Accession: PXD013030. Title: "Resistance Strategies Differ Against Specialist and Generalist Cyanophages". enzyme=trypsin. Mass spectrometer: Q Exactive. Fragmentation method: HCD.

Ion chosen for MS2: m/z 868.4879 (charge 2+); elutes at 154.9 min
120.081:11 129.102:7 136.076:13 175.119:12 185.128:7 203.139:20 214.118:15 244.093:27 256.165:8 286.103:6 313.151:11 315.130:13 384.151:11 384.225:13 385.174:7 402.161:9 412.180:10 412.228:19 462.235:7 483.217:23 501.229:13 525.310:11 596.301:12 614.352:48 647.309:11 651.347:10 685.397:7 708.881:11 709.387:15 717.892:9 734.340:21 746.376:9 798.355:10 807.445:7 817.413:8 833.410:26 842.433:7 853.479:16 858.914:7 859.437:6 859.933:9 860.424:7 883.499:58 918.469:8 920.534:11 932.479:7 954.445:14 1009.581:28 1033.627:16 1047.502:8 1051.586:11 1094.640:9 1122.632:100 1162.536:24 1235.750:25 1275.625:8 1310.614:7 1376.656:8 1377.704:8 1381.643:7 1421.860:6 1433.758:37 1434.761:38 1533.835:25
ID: DGAASVLIRPAAPGTGVIA (99%)
Modified residues: none
Molecular formula: C76H130N22O24
Theoretical neutral mass: 1734.9628 Da
Error: -0.9 ppm
Intensity explained: 56%
Bonds covered: 10 of 18
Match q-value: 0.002
Neutral mass: 1734.961 Da
Termini: one end was not made by the enzyme
Residues whose order the peaks leave open: D1-A3, P10-A11, P13-G16, I18-A19
Fragment ions: 203.139 = y2; 614.352 = y7; 685.397 = y8; 853.479 = y10; 1009.581 = y11; 1235.750 = y13; 1421.860 = y15; 244.093 = b3; 315.130 = b4; 402.161 = b5; 501.229 = b6; 883.499 = b9; 1051.586 = b11; 1122.632 = b12; 1434.761 = b16; 717.892 = b16^2+; 1533.835 = b17; 185.128 = y2-H2O; 384.151 = b5-H2O; 483.217 = b6-H2O; 596.301 = b7-H2O; 709.387 = b8-H2O; 708.881 = b16-H2O^2+; 1094.640 = a12; 313.151 = internal PGTG